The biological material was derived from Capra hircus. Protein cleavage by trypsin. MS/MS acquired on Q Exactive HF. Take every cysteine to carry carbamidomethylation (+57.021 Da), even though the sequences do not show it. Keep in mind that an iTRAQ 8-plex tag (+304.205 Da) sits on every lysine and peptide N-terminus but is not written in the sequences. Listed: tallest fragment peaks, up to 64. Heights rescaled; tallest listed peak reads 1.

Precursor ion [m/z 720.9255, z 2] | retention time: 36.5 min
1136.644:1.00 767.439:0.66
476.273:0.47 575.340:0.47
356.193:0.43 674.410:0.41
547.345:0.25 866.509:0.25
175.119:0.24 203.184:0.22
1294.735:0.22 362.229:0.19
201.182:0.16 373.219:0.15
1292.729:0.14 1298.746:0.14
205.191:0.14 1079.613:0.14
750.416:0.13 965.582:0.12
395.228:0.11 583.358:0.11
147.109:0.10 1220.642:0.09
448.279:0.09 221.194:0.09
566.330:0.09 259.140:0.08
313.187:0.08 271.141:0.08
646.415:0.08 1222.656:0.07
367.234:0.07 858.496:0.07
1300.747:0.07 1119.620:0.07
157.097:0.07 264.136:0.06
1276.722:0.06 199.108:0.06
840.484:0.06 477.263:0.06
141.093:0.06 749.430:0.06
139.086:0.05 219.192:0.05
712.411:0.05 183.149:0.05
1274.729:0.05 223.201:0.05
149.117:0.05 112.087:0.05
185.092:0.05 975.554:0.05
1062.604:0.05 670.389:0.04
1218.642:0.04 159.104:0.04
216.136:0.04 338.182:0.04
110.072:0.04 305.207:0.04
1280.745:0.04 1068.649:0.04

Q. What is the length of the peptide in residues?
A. 11 residues in total.

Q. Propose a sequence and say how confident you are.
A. GNVVPSPLPTR (confident, 99%)

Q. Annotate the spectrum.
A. imm. R-NH3 at 112.087, int PS-CO at 157.097, y1 at 175.119, int PS at 185.092, int PT at 199.108, y2-NH3 at 259.140, int NVV at 313.187, y3-NH3 at 356.193, b1 at 362.229, y3 at 373.219, int PSPL at 395.228, a2 at 448.279, b2 at 476.273, a3 at 547.345, y5-NH3 at 566.330, b3 at 575.340, y5 at 583.358, a4 at 646.415, y6 at 670.389, b4 at 674.410, parent-NH3²⁺ at 712.411, y7-H2O at 749.430, y7-NH3 at 750.416, y7 at 767.439, b6-H2O at 840.484, b6 at 858.496, y8 at 866.509, y9 at 965.582, y10-NH3 at 1062.604, b8 at 1068.649, y10 at 1079.613

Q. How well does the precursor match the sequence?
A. The error is -2.7 ppm relative to the theoretical m/z of 720.9274.

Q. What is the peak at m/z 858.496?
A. The peak at m/z 858.496 comes from b6, that is, the first 6 residues (GNVVPS), charge 1+.